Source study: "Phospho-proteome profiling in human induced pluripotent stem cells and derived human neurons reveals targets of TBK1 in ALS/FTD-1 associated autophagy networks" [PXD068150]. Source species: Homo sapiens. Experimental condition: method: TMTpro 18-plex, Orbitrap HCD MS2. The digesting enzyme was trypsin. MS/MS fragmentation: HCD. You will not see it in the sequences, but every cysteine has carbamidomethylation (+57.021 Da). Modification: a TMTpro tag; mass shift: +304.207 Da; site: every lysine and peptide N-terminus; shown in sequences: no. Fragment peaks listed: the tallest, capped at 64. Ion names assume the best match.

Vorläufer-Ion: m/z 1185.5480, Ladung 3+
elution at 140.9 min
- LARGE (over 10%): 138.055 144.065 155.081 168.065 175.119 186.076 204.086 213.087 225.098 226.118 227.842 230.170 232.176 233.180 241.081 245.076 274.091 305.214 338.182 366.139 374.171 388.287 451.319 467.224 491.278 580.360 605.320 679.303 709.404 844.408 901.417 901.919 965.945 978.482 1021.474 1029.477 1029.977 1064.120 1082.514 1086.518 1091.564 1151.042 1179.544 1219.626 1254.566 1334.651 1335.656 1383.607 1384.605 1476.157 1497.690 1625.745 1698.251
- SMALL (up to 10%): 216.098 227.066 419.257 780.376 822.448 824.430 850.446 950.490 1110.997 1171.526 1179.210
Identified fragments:
| m/z | ion |
|---|---|
| 451.319 | y1 +K |
| 580.360 | y2 +E |
| 709.404 | y3 +E |
| 824.430 | y4 +D |
| 1082.514 | y6 +EE |
| 1254.566 | y8 +GD |
| 1383.607 | y9 +E |
| 1110.997 | y16²⁺ |
| 491.278 | b2 +GE |
| 605.320 | b3 +N |
| 978.482 | b6 +PFE |
| 1091.564 | b7 +I |
| 1219.626 | b8 +Q |
| 1334.651 | b9 +D |
| 844.408 | b12²⁺ +HSQ[+0.9840] |
| 901.919 | b13²⁺ +D |
| 965.945 | b14²⁺ +Q |
| 1029.977 | b15²⁺ +Q |
| 1086.518 | b16²⁺ +I |
| 1151.042 | b17²⁺ +E |
| 1179.544 | b18²⁺ +G |
| 950.490 | a6 |
| 225.098 | int. HS |
| 245.076 | int. Q[+0.9840]D |
| 374.171 | int. PFE |
| 305.214 | cleaved tag |
| 1335.656 | b9 M+1 |
| 1384.605 | y9 M+1 |
Top candidate: GENPFEIQDHSQ[+0.9840]DQQIEGDEEDEEK (prob. 35%); GENPFEIQDHSQDQ[+0.9840]QIEGDEEDEEK (prob. 30%); GENPFEIQDHSQDQQ[+0.9840]IEGDEEDEEK (prob. 15%); GENPFEIQDHSQDQQIEGDEEDEEK as its M+1 isotope (prob. 5%)
Protein match: DBIRD complex subunit ZNF326 (ZNF326, Q5BKZ1) | Protein positions: 468-492 | Observed mass: 3553.622 Da